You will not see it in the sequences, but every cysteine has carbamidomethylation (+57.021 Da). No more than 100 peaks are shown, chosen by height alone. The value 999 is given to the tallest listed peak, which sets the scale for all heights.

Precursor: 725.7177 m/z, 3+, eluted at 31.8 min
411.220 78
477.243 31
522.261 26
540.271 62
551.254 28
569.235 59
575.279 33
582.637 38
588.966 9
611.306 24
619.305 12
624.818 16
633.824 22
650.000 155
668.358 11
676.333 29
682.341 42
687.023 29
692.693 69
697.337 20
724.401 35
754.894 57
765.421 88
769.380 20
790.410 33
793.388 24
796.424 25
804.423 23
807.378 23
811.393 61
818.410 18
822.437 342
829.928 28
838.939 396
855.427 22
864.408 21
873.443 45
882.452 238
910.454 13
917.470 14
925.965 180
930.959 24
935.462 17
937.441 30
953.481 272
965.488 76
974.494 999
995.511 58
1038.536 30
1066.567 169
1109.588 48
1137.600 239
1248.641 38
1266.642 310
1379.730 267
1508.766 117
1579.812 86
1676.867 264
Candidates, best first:
#1 VKPSSPAELEALMGPKEYTK, 99%
Molecular formula: C97H159N23O31S
Share of listed intensity explained: 88%
Bond coverage: 17 of 19
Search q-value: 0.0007
Precursor neutral mass: 2174.131 Da
Order not fixed by the main ion series: Y18-K20
Marked peaks: 974.494: y18++; 838.939: y15++; 822.437: y7; 1266.642: y11; 953.481: y8; 1379.730: y12; 1676.867: y15; 1137.600: y10; 882.452: y16++; 925.965: y17++; 1066.567: y9; 650.000: y18+++; 1508.766: y13; 765.421: y6; 1579.812: y14; 411.220: y3; 965.488: y18-H2O++; 692.693: y19+++; 540.271: y4; 754.894: y13++; 1109.588: b11; 873.443: y16-H2O++; 1248.641: y11-H2O; 790.410: y14++; 477.243: y8++; 1038.536: b10; 829.928: y15-H2O++; 522.261: y4-H2O; 796.424: b8; 611.306: internal PAELEA; 804.423: y7-H2O; 633.824: y11++; 935.462: y8-H2O; 624.818: y11-H2O++; 668.358: y5

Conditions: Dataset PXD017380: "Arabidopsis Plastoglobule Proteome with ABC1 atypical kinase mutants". The sample analysed here came from Arabidopsis thaliana. Conditions of this sample: strain: Col-0; time: 2.5 weeks growth; medium: soil, 16 hour photoperiod. Digestion protease: trypsin. Mass spectrometer: Q Exactive.